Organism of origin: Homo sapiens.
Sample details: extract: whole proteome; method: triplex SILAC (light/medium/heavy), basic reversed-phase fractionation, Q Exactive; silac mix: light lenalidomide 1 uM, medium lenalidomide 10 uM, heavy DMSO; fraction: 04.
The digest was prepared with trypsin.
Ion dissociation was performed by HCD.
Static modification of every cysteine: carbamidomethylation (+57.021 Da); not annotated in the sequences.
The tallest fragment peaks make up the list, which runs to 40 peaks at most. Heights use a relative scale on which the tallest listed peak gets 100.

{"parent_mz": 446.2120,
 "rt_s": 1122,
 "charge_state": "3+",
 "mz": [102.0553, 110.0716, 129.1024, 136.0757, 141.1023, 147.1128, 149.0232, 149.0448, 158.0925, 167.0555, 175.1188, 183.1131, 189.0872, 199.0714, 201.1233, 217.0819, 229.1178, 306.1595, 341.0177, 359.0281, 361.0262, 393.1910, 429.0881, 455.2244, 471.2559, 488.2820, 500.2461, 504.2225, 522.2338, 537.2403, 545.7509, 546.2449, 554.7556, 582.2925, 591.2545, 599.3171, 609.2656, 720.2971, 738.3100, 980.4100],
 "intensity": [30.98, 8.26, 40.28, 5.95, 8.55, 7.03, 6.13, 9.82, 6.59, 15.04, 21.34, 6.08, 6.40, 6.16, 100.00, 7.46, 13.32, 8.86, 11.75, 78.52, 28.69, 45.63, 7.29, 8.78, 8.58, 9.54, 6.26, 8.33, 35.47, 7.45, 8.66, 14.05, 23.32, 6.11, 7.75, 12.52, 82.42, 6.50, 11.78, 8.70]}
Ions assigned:
y(1) +R 175.1188
y(2) +M 306.1595
y(3) +S 393.1910
y(4) +E 522.2338
y(5) +S 609.2656
y(6) +E 738.3100
y(8) +NQ 980.4100
y(9)++ +K 554.7556
b(2) +DL 229.1178
b(4) +KN 471.2559
b(5) +Q 599.3171
y(1)-NH3 158.0925
y(4)-H2O 504.2225
y(5)-H2O 591.2545
y(6)-H2O 720.2971
y(9)-H2O++ 545.7509
y(9)-NH3++ 546.2449
b(5)-NH3 582.2925
a(2) 201.1233
internal ES-CO 189.0872
internal ES-H2O 199.0714
internal ES 217.0819
internal KNQE 500.2461
imm E 102.0553
Best hit: DLKNQESESMR
Certainty: high, 99%
Chemical formula: C52H89N17O22S; Error: +4.0 ppm; Bond coverage: 9 of 10